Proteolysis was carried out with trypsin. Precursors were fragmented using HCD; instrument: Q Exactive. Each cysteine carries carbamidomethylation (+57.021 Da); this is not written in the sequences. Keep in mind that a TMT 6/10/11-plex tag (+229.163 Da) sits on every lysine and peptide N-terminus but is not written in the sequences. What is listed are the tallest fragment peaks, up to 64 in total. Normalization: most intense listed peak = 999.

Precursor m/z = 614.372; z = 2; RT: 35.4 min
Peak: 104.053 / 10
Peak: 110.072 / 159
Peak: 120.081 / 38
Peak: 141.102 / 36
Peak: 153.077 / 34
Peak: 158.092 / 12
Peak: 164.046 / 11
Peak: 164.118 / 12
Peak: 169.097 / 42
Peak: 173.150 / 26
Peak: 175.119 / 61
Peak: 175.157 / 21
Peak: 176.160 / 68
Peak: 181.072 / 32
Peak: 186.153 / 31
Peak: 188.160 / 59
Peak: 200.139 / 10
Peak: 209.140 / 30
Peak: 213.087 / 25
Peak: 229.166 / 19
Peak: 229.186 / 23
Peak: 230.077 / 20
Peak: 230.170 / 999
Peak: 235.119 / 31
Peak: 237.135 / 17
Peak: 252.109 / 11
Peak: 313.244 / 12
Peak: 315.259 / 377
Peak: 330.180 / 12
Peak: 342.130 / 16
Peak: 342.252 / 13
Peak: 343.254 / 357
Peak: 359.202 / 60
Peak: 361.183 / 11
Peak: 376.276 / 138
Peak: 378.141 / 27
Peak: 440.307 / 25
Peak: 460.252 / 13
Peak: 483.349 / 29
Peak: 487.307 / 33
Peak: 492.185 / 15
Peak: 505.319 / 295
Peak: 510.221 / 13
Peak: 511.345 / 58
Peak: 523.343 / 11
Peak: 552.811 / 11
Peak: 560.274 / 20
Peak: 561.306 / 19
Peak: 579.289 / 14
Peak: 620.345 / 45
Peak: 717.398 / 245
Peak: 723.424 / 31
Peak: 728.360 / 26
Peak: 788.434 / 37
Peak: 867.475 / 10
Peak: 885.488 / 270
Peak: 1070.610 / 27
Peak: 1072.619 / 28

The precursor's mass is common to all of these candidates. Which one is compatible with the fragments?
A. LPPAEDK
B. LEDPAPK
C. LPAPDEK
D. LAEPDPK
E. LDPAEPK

Answer: C (LPAPDEK). The counts of b and y ions that match are 6 for A, 3 for B, 11 for C, 3 for D and 3 for E.

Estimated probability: 99%
Fragment annotation:
| m/z | ion |
|---|---|
| 230.170 | cleaved tag |
| 315.259 | a1 |
| 343.254 | b1 |
| 505.319 | y2 |
| 885.488 | y6 |
| 717.398 | y4 |
| 376.276 | y1 |
| 359.202 | y4^2 |
| 511.345 | b3 |
| 620.345 | y3 |
| 169.097 | internal-PA |
| 788.434 | y5 |
| 141.102 | internal-PA-CO |
| 487.307 | y2-H2O |
| 723.424 | b5 |
| 483.349 | a3 |
| 213.087 | internal-PD |
| 440.307 | b2 |
| 342.130 | internal-PDE |
| 510.221 | internal-PAPDE |
| 867.475 | y6-H2O |